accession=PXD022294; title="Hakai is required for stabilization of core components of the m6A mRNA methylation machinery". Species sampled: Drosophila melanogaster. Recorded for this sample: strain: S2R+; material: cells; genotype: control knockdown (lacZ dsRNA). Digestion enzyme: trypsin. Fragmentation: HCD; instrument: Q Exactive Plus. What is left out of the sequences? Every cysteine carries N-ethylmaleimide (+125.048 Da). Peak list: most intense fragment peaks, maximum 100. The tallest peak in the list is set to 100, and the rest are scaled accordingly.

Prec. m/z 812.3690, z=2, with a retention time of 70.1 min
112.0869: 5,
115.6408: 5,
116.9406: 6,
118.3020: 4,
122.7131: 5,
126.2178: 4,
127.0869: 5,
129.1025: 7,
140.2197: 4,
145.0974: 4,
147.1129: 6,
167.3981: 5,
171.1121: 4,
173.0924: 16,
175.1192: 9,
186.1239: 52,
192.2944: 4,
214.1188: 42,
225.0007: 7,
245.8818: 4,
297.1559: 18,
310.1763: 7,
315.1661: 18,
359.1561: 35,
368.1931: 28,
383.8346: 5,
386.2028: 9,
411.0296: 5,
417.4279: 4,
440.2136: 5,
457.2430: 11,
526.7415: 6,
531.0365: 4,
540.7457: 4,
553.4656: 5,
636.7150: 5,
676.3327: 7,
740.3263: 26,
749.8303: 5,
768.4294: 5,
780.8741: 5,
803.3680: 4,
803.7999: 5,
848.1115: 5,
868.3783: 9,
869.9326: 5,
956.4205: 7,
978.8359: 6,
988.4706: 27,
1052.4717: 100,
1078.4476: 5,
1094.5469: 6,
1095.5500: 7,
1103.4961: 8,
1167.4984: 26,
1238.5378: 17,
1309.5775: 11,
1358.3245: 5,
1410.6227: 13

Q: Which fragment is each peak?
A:
147.11 → y1
310.18 → y2
740.33 → y6
1052.47 → y10
526.74 → y10^2
1167.50 → y11
1238.54 → y12
1309.58 → y13
1410.62 → y14
214.12 → b2
315.17 → b3
386.20 → b4
457.24 → b5
129.10 → y1-H2O
676.33 → y6-CH4SO
988.47 → y10-CH4SO
1103.50 → y11-CH4SO
297.16 → b3-H2O
368.19 → b4-H2O
440.21 → b5-NH3
186.12 → a2
803.37 → p-H2O^2
145.10 → TA-CO internal
173.09 → TA internal
359.16 → TAAD internal

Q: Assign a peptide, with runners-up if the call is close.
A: NVTAADPSGAPM(+15.99)DAYK
Probability correct: 0.99

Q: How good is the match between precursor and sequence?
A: Computed m/z 812.3696, giving -0.7 ppm error.

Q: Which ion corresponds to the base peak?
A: Assignment for m/z 1052.4717: y10, i.e. the last 10 residues (PSGAPMDAYK), charge 1+.

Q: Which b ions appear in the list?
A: b2, b3, b4 and b5.